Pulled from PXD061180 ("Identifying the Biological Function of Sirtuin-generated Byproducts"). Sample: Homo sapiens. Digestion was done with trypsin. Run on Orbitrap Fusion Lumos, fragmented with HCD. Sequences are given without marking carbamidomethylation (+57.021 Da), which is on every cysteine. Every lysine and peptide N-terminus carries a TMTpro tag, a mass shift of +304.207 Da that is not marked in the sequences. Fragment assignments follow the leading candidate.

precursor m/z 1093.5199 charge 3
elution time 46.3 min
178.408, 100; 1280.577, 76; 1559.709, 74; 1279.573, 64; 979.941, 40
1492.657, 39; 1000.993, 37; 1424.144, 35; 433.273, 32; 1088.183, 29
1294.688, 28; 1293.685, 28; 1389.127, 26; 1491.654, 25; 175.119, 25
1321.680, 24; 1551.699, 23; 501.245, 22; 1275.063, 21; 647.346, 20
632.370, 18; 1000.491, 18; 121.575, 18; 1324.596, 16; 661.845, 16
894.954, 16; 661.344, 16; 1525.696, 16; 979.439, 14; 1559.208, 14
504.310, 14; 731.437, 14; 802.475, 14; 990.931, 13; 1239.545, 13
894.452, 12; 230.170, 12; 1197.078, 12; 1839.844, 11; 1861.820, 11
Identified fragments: no ion series assigned
Peptide candidates: no peptide assigned
Observed mass: 3277.538 Da